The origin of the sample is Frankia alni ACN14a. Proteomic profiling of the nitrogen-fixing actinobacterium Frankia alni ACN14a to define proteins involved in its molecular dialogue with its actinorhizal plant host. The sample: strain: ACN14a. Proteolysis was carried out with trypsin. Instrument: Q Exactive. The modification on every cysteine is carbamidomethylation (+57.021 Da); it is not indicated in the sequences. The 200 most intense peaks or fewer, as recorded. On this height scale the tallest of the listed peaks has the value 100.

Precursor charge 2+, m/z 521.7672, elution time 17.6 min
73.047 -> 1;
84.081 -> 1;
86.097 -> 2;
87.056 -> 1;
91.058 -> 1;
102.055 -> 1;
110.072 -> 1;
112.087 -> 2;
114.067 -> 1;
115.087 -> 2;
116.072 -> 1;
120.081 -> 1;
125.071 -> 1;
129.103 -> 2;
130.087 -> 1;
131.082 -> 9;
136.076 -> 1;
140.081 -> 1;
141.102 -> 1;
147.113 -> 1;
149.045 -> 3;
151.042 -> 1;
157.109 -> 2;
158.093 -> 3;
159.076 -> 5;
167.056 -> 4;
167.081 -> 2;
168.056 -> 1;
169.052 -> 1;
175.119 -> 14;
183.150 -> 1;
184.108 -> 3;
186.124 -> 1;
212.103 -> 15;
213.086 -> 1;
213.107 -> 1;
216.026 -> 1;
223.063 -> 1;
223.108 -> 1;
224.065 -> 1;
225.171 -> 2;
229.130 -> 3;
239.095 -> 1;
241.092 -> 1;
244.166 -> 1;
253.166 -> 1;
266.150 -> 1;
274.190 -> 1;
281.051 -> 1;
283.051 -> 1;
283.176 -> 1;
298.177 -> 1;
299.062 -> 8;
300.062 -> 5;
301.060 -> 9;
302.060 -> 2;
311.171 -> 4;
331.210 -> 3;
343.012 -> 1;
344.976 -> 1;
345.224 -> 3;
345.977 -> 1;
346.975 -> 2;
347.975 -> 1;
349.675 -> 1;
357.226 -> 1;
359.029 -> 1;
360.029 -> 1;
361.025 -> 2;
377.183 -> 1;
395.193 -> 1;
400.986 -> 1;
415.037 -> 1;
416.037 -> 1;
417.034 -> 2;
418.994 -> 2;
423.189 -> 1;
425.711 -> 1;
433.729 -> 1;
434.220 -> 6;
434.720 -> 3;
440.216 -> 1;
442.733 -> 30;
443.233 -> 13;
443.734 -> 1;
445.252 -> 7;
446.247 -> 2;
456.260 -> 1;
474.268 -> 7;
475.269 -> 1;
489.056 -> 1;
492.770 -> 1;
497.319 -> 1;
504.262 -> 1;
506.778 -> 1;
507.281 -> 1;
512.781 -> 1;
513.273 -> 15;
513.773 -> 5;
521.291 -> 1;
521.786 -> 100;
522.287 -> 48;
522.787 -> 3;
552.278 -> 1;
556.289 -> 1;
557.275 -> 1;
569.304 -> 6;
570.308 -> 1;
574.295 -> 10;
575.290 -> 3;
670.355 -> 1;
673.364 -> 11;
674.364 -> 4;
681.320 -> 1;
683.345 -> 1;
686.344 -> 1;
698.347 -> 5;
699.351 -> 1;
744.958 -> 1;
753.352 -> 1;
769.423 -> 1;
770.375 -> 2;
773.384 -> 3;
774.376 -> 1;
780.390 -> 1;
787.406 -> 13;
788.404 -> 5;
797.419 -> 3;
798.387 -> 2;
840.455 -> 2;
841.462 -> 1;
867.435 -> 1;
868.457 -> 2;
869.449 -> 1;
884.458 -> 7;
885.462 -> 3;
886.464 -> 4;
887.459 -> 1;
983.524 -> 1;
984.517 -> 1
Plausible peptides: {"SAPNVENGVR": "99%"}
Calculated monoisotopic mass: 1041.5203 Da
Mass error: -0.5 ppm
Intensity explained: 36%
Protein: AMIN-like domain-containing protein (FRAAL6488, Q0RBS3)
Species: Frankia alni
Observed mass: 1041.520 Da
Ions assigned:
y1+: 175.12
y2+: 274.19
y3+: 331.21
y4+: 445.25
y5+: 574.30
y6+: 673.36
y7+: 787.41
y8+: 884.46
y8++: 442.73
b2+: 159.08
y1-H2O+: 157.11
y1-NH3+: 158.09
y5-H2O+: 556.29
y7-NH3+: 770.38
y8-NH3+: 867.44
y8-H2O++: 433.73
y8-NH3++: 434.22
a2+: 131.08
internal-PN-CO: 184.11
internal-PN: 212.10
internal-PNV: 311.17
internal-PNVE: 440.22
imm(N): 87.06
imm(E): 102.06
imm(R-NH3): 112.09
internal-PN isotope: 213.11
y8-NH3++ isotope: 434.72
y8++ isotope: 443.23
y8++ 2nd isotope: 443.73
y6+ isotope: 674.36
y7+ isotope: 788.40
y8+ isotope: 885.46
Likely also present: RLSPDEVAR, 2+, precursor 521.79. Ions: y3+ 345.22, b3+ 357.23, y4+ 474.27, b5+ 569.30, y6+ 686.34, b6+ 698.35, y7+ 773.38, b7+ 797.42, b8+ 868.46, y8+ 886.46